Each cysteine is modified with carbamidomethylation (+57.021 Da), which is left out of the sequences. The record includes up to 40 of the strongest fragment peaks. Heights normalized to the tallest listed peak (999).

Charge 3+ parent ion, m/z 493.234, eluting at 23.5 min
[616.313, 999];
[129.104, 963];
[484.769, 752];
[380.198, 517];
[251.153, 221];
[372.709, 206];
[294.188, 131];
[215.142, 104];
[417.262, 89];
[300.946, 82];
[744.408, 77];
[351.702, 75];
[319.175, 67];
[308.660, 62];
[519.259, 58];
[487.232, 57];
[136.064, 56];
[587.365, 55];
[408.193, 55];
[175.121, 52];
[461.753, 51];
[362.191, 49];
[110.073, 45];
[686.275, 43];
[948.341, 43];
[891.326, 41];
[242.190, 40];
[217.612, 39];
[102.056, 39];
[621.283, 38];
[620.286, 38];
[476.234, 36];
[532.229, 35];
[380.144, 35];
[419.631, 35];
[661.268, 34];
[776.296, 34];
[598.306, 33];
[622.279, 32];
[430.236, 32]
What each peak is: 294.188 -> y5²⁺, 417.262 -> y3, 351.702 -> y6²⁺, 487.232 -> prec-H2O³⁺, 136.064 -> b2-NH3²⁺, 587.365 -> y5, 175.121 -> y1, 948.341 -> b8, 891.326 -> b7, 102.056 -> immonium E, 532.229 -> b4, 661.268 -> b5, 776.296 -> b6
Candidate peptides:
1) MREDEDN[+0.9840]GLNKR: probable, 90%
Elemental formula: C57H96N20O24S
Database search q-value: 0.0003
Observed mass: 1476.680 Da
Residues the ladder does not order: M1-D4, N10-K11

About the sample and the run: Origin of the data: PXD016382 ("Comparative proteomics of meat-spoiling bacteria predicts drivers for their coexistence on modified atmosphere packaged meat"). Sample details: material: bacterial cells; medium: meat simulation medium; time: exponential growth phase. The sample was digested using trypsin. MS/MS on Q Exactive HF-X, fragmentation by HCD.